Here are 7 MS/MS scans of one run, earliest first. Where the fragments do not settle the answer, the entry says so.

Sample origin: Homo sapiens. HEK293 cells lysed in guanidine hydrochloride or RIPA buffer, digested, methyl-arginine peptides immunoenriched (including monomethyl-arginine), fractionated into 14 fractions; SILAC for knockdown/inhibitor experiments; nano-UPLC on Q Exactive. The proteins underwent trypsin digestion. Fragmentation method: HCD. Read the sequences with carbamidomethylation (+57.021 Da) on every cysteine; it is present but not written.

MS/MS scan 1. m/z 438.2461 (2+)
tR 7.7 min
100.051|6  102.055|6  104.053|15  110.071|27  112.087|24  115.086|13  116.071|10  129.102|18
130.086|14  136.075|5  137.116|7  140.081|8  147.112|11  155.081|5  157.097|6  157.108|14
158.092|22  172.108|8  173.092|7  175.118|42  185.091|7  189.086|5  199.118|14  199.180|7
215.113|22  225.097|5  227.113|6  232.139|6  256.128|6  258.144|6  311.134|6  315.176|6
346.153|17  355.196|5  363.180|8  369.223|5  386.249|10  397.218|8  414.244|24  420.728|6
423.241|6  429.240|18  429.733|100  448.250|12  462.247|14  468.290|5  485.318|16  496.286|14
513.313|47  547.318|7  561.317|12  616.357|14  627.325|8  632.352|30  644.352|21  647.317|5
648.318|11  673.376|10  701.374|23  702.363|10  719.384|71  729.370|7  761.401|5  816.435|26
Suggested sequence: RSAVVMGR, 0.99
PTMs: none; Formula: C35H66N14O10S; Calculated monoisotopic mass: 874.4807 Da; Precursor error: -3.5 ppm; Matched intensity: 68%; Species: Homo sapiens; Neutral mass: 874.478 Da; Order not fixed by the main ion series: none
Matched peaks:
precursor-NH3^2: 429.733
y7: 719.384
b5: 513.313
y1: 175.118
y6: 632.352
b4: 414.244
immonium R-NH3: 112.087
b7: 701.374
y2-NH3: 215.113
y1-NH3: 158.092
b6: 644.352
precursor-H2O^2: 429.240
y3-NH3: 346.153
a5: 485.318
immonium M: 104.053
b5-NH3: 496.286
y1-H2O: 157.108
y4: 462.247
a6: 616.357
y5: 561.317
a7: 673.376
a4: 386.249
y7-NH3: 702.363
b4-NH3: 397.218
b6-NH3: 627.325
y3: 363.180
b2-NH3: 227.113
y2: 232.139
int. SAV: 258.144
b3: 315.176

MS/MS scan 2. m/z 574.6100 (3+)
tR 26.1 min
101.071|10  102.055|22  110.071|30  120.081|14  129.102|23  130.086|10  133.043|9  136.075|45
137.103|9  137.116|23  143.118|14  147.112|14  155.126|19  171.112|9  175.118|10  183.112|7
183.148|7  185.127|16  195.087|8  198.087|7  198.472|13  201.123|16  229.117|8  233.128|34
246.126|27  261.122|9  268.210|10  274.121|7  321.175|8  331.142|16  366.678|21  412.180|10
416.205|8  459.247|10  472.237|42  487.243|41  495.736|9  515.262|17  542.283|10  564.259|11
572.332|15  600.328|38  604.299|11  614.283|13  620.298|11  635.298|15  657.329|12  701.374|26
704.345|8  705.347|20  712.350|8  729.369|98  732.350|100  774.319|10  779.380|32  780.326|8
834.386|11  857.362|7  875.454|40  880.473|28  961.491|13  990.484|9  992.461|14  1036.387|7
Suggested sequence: RMQALEPYPANESSK selected as M+1, 0.90
PTMs: none; Formula: C73H117N21O25S; Calculated monoisotopic mass: 1719.8250 Da; Matched intensity: 47%; Species: Homo sapiens; Neutral mass: 1720.808 Da (M+1 peak); Order not fixed by the main ion series: R1-Q3, P7-Y8, N11-E12
Matched peaks:
y7: 732.350
b6: 729.369
immonium Y: 136.075
b4: 487.243
b5: 600.328
a6: 701.374
y1-H2O: 129.102
immonium E: 102.055
y7^2: 366.678
int. MQA: 331.142
y6: 635.298
a5: 572.332
y1: 147.112
y9: 992.461
y5: 564.259
int. PANE: 412.180
a4: 459.247
immonium Q: 101.071
y1-NH3: 130.086
y3: 321.175
b3: 416.205
y5-NH3^2: 274.121

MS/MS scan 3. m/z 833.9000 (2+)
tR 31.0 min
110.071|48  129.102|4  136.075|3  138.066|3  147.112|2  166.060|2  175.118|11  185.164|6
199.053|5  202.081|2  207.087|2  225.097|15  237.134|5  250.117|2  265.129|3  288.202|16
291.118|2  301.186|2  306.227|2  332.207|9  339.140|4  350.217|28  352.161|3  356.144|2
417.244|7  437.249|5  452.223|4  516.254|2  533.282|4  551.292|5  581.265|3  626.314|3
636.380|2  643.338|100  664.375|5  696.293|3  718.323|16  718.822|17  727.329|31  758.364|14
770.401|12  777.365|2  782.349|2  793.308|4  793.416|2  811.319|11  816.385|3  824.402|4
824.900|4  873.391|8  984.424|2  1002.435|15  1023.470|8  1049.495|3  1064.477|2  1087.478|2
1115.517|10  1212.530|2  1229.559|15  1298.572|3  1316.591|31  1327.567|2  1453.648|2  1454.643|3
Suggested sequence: LVHSNLEDDPEEIR selected as M+1, 0.90
PTMs: none; Formula: C70H112N20O27; Calculated monoisotopic mass: 1664.8006 Da; Matched intensity: 85%; Species: Homo sapiens; Neutral mass: 1665.785 Da (M+1 peak); Order not fixed by the main ion series: L1-V2, P10-E11
Matched peaks:
y5: 643.338
immonium H: 110.071
y12^2: 727.329
y11: 1316.591
b3: 350.217
y12-H2O^2+i: 718.822
y2: 288.202
y12-H2O^2: 718.323
y8: 1002.435
y10: 1229.559
int. HS: 225.097
y6: 758.364
y1: 175.118
y9: 1115.517
b3-H2O: 332.207
y7: 873.391
b9: 1023.470
y3: 417.244
a2: 185.164
b6: 664.375
b4: 437.249
int. VH: 237.134
b5: 551.292
precursor-H2O^2+i: 824.900
int. HSNL: 452.223
precursor-H2O^2: 824.402
int. HSN: 339.140
b5-H2O: 533.282
y12+i: 1454.643
y5-NH3: 626.314
y11-H2O: 1298.572
y12: 1453.648
y10-NH3: 1212.530
int. PEE: 356.144
y8-H2O: 984.424
a6: 636.380
b7: 793.416
int. SN: 202.081
int. HS-H2O: 207.087

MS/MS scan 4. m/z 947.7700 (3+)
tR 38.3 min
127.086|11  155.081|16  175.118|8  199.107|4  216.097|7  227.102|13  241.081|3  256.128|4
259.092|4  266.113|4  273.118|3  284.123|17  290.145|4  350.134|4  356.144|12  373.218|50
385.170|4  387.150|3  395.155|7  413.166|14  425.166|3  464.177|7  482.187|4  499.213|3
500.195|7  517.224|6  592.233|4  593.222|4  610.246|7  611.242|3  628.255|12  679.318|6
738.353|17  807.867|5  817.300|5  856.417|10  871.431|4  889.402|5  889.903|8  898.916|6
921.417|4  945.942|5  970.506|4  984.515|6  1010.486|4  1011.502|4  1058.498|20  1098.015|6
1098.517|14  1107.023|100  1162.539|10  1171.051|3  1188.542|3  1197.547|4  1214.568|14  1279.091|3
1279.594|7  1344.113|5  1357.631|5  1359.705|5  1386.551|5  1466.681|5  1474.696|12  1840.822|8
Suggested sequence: GPEESQPPQLYAADEEEAPGTRDPTR selected as M+1, 0.90
PTMs: none; Formula: C119H182N34O47; Calculated monoisotopic mass: 2839.2897 Da; Matched intensity: 74%; Species: Homo sapiens; Neutral mass: 2840.288 Da (M+1 peak); Order not fixed by the main ion series: G1-P2, P8-Q9, A12-D14, A18-D23, P24-T25
Matched peaks:
y20^2: 1107.023
y3: 373.218
y19^2: 1058.498
b3: 284.123
b2: 155.081
y22^2: 1214.568
b4: 413.166
y20-NH3^2: 1098.517
int. PE: 227.102
b6: 628.255
int. PEE: 356.144
a2: 127.086
y21-NH3^2: 1162.539
y1: 175.118
y16^2+i: 889.903
int. SQ: 216.097
b12-H2O: 1279.594
b6-H2O: 610.246
b4-H2O: 395.155
b5: 500.195
y20-H2O^2: 1098.015
y12^2: 679.318
y12: 1357.631
y16^2: 889.402
y15^2: 807.867
y17^2: 945.942
b5-H2O: 482.187
y9: 970.506
b3-H2O: 266.113
a4: 385.170
int. EE: 259.092
int. PT: 199.107
a3: 256.128
int. AADE: 387.150
y21^2: 1171.051
y23^2: 1279.091
int. EE-H2O: 241.081

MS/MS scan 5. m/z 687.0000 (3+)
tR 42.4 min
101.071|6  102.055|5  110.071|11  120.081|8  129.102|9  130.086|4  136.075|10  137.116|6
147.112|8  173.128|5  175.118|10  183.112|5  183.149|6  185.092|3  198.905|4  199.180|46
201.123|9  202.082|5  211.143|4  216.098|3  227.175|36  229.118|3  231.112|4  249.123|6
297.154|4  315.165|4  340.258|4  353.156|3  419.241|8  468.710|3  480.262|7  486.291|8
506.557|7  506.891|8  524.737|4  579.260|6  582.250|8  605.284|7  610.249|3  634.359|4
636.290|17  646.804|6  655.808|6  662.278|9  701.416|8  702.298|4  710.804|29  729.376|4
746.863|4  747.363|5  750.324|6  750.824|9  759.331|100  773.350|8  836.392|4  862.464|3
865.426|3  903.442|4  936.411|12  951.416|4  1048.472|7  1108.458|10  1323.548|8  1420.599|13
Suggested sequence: IILSNPPSQGDYHGCPFR selected as M+1, 0.90
PTMs: only the fixed ones; Formula: C91H136N26O27S; Calculated monoisotopic mass: 2056.9789 Da; Matched intensity: 71%; Species: Homo sapiens; Neutral mass: 2057.978 Da (M+1 peak); Order not fixed by the main ion series: S4-N5, S8-Q9, G10-D11, G14-C15, P16-F17
Matched peaks:
y13^2: 759.331
a2: 199.180
b2: 227.175
y12^2: 710.804
y5: 636.290
y12: 1420.599
y7: 936.411
immonium H: 110.071
y9: 1108.458
immonium Y: 136.075
y1: 175.118
int. LS: 201.123
y13-NH3^2: 750.824
y11^2: 662.278
int. PPSQGD: 582.250
immonium F: 120.081
y6: 773.350
y11: 1323.548
y3: 419.241
y13-H2O^2: 750.324
immonium Q: 101.071
int. LS-CO: 173.128
int. SN: 202.082
int. LS-H2O: 183.112
int. LSN: 315.165
int. LSN-H2O: 297.154
b3: 340.258
y12-NH3^2: 702.298
y7^2: 468.710
y10-NH3^2: 610.249
int. SQ: 216.098
int. PS: 185.092

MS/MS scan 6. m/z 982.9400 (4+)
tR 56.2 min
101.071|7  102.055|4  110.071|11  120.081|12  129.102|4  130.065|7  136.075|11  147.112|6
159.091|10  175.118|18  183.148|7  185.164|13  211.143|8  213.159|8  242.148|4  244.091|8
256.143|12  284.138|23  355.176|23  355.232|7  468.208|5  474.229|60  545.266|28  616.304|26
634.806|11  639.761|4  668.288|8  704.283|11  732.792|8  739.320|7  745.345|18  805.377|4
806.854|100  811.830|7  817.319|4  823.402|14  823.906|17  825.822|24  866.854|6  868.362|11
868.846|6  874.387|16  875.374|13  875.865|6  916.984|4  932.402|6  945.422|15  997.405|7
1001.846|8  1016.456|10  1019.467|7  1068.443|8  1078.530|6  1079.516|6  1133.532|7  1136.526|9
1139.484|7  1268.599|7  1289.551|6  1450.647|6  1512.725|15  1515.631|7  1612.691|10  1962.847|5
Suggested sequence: VIPLAQDHEDENEEGGEVPWAPPEGSEAAEEAAPSDR selected as M+1, 0.50; VIPLAQDHEDEN[Deamidated]EEGGEVPWAPPEGSEAAEEAAPSDR, 0.20; VIPLAQ[Deamidated]DHEDENEEGGEVPWAPPEGSEAAEEAAPSDR, 0.15
Species: Homo sapiens; Neutral mass: 3927.731 Da (M+1 peak)
Matched peaks under the best match:
y16^2: 806.854
y4: 474.229
y5: 545.266
y6: 616.304
int. PW: 284.138
int. PWA: 355.176
y1: 175.118
y7: 745.345
y8: 874.387
y9: 945.422
a2: 185.164
int. PW-CO: 256.143
immonium H: 110.071
y16: 1612.691
y10: 1016.456
immonium W: 159.091
int. QD: 244.091
b2: 213.159
int. IP: 211.143
int. IP-CO: 183.148
immonium Q: 101.071
y13: 1289.551
int. PPEGS: 468.208
immonium E: 102.055

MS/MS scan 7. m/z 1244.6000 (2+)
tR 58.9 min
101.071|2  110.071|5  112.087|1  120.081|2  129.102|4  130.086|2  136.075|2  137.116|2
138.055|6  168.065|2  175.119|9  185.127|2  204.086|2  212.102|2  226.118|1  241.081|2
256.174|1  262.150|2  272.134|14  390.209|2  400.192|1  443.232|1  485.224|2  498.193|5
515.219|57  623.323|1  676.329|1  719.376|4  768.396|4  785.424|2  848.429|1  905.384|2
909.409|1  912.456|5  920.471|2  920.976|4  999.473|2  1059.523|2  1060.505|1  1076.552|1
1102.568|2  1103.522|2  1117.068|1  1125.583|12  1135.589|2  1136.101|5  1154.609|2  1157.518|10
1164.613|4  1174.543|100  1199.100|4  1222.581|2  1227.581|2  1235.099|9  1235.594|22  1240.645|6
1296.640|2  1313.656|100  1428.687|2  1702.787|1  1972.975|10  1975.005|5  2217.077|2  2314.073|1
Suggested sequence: RDGADGFVQLDPLCASPGAAVGASR selected as M+1, 0.90
PTMs: only the fixed ones; Formula: C104H167N33O36S; Calculated monoisotopic mass: 2486.1972 Da; Matched intensity: 77%; Species: Homo sapiens; Neutral mass: 2487.185 Da (M+1 peak); Order not fixed by the main ion series: R1-D2, G3-A4, G6-L10, P12-L13, C14-S16, P17-V21, G22-A23
Matched peaks:
b11: 1174.543
y14: 1313.656
b5: 515.219
precursor-NH3^2: 1235.594
b2: 272.134
y20: 1972.975
b11-NH3: 1157.518
y1: 175.119
precursor-H2O^2: 1235.099
b5-NH3: 498.193
y9-NH3: 768.396
y9: 785.424
immonium F: 120.081
y2: 262.150
y14-NH3: 1296.640
y15: 1428.687
y12: 1103.522
immonium Q: 101.071
y4: 390.209
b10: 1059.523
immonium R-NH3: 112.087
b4: 400.192
y24-NH3: 2314.073
b16: 1702.787
int. PGA: 226.118